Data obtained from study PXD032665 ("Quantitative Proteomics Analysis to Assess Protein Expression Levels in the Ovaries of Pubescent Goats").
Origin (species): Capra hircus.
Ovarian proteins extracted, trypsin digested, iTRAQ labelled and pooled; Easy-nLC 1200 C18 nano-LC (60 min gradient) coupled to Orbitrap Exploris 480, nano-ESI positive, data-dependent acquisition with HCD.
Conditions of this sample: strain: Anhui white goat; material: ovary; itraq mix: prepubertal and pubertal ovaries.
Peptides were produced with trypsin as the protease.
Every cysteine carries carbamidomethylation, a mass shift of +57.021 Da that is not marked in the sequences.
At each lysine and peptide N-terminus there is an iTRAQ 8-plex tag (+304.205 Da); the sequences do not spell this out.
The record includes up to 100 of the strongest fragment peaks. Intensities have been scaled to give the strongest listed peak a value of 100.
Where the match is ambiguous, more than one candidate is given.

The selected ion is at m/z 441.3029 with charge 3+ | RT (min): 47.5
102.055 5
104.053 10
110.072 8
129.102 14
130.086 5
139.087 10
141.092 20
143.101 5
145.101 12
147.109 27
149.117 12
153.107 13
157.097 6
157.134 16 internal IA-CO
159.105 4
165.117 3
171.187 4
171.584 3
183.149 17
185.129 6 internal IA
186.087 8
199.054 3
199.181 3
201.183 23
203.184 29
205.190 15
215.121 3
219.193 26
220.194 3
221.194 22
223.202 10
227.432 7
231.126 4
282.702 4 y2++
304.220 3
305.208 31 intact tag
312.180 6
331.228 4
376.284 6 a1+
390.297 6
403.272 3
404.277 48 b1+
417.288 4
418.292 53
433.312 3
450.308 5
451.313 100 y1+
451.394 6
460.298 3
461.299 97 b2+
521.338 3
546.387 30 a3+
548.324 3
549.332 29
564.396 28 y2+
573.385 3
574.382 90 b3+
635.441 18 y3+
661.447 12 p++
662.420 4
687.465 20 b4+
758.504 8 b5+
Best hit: VGLIALK (prob. 0.98)
Elemental formula: C48[13C]14H112N14[15N]2O14
Calculated monoisotopic mass: 1320.8954 Da
Residues whose order the peaks leave open: none